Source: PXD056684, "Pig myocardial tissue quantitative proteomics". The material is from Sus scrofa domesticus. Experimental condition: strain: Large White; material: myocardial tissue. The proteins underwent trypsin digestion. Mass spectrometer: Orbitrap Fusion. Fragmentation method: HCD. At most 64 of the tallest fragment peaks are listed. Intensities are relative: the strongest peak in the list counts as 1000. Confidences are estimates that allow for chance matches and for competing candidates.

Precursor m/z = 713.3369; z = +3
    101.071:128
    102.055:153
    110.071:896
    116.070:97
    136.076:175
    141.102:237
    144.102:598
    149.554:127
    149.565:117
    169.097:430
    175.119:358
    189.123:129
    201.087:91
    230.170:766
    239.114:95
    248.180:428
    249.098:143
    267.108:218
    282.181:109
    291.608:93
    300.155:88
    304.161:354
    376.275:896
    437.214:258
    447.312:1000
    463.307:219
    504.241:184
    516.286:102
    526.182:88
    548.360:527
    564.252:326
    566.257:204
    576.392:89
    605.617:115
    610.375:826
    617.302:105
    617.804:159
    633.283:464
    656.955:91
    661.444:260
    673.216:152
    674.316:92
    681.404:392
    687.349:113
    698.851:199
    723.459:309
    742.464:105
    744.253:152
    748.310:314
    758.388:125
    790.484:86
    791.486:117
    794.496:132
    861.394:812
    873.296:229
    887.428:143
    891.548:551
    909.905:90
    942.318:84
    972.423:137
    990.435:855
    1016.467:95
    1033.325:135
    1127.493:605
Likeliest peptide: HNNC[+57.0215]M[+15.9949]AEC[+57.0215]LTPAIYAK[+229.1629]
Probability: 0.99
Molecular formula: C87[13C]4H145N24[15N]O28S3
Intensity explained: 37%
Bond coverage: 11 of 15
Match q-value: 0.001
Measured neutral mass: 2136.989 Da
Labelled peaks:
imm(E): 102.055
imm(H): 110.071
imm(Y): 136.076
whole tag: 230.170
internal-PAI: 282.181
y1: 376.275
y2: 447.312
b4: 526.182
y3: 610.375
b5: 673.216
y4: 723.459
b6: 744.253
y5: 794.496
b7: 873.296
y6: 891.548
b8: 1033.325